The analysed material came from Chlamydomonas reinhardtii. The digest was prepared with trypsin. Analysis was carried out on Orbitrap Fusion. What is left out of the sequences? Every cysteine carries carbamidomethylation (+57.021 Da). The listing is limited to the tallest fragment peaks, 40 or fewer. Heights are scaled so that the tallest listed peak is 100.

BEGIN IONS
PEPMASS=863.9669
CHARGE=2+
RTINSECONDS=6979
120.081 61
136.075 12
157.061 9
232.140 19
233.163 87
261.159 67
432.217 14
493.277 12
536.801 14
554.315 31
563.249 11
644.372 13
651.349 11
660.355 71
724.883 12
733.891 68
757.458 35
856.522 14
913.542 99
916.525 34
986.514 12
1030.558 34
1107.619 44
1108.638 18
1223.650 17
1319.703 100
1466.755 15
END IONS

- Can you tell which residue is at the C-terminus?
  R = arginine.

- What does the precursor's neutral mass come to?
  1725.919 Da, i.e. (m/z − 1.00728) × 2.

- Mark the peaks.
  imm. F at 120.081, y2 at 232.140, a2 at 233.163, b2 at 261.159, y4 at 432.217, y11++ at 554.315, y6 at 644.372, y13-H2O++ at 651.349, y13++ at 660.355, y14-H2O++ at 724.883, y14++ at 733.891, y7 at 757.458, y8 at 856.522, y9 at 913.542, y11 at 1107.619, y13 at 1319.703, y14 at 1466.755

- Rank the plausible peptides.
  1. FIFPDGHGVIVLAEGR (confident, 99%)

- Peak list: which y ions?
  y2, y4, y6, y7, y8, y9, y11, y13 and y14.

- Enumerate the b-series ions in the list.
  b2.

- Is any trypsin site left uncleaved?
  Missed cleavages: none.